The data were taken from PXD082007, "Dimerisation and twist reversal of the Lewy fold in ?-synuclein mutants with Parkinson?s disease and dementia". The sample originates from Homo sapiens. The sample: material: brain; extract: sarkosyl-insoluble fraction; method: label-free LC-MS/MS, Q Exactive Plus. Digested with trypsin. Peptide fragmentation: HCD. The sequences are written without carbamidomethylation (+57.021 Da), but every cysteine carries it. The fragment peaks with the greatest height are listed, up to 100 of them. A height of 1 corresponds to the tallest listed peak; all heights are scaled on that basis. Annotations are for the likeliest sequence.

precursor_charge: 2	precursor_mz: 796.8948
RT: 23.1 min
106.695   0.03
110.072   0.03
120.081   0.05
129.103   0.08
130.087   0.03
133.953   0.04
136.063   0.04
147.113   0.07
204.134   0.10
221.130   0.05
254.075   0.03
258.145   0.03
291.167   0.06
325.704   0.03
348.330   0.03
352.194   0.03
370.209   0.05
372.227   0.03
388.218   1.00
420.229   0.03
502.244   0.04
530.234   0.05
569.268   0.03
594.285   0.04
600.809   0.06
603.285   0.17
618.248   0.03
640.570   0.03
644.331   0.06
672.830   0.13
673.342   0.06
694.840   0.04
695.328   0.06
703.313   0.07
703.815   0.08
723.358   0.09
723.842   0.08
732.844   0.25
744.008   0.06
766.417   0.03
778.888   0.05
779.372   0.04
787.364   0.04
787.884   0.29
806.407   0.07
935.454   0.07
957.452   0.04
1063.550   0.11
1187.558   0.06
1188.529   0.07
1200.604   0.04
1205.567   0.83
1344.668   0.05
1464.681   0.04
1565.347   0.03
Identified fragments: [(110.072, "imm(H)"), (120.081, "imm(F)"), (129.103, "y1-H2O"), (130.087, "y1-NH3"), (147.113, "y1"), (204.134, "y2"), (221.130, "a2"), (258.145, "KE internal"), (291.167, "y3"), (370.209, "y4-H2O"), (388.218, "y4"), (530.234, "b5"), (594.285, "b10-H2O^2"), (600.809, "y10^2"), (603.285, "b10^2"), (644.331, "y11^2"), (672.830, "y12^2"), (695.328, "b12^2"), (723.358, "y13^2"), (723.842, "b13^2"), (787.364, "b7"), (787.884, "p-H2O^2"), (806.407, "y7"), (935.454, "y8"), (1063.550, "y9"), (1187.558, "b10-H2O"), (1188.529, "b10-NH3"), (1200.604, "y10"), (1205.567, "b10"), (1344.668, "y12")]
Top hit: FTGSHKERFDPSGK
Certainty: confident
Molecular formula: C70H105N21O22
Calculated monoisotopic mass: 1591.7743 Da
Cleavages seen: 11 of 13
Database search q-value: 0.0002
Protein: Tubulin polymerization-promoting protein (TPPP, O94811)
Organism: Homo sapiens
Residues the ladder does not order: R8-D10